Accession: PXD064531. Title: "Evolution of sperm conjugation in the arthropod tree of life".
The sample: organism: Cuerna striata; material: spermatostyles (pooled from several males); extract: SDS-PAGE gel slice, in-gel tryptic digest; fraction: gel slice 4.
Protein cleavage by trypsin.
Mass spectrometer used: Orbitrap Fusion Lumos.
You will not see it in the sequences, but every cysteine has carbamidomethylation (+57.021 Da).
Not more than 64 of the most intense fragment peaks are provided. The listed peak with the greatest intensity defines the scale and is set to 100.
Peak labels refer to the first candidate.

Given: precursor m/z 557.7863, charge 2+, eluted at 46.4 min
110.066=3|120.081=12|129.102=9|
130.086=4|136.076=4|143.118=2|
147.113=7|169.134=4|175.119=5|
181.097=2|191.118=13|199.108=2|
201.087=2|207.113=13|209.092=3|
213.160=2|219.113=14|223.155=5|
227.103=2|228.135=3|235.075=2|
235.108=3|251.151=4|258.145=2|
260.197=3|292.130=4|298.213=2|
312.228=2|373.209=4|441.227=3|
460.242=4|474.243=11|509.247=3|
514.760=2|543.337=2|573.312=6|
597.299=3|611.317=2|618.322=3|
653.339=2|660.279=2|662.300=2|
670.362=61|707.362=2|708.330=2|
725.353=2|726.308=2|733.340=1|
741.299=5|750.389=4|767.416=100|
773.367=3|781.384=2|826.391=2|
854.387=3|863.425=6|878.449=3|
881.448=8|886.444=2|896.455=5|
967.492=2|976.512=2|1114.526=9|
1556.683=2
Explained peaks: y7+ (767.416), y6+ (670.362), b2+ (219.113), a2+ (191.118), F immonium (120.081), y4+ (474.243), y5+ (573.312), y8+ (896.455), y1+ (175.119), y7-NH3+ (750.389), y8-H2O+ (878.449), int(EP-H2O) (209.092), y9+ (967.492), int(EP) (227.103), y6-NH3+ (653.339), int(AE) (201.087), int(EP-CO) (199.108)
Candidates: {"FAEPPVGQNR": 0.99}
Modified residues: none; Elemental formula: C49H75N15O15; Calculated mass: 1113.5567 Da; Precursor mass error: +1.2 ppm; Explained intensity: 61%; Backbone bonds with an ion: 7 of 9; Observed mass: 1113.558 Da; Residues the ladder does not order: G7-N9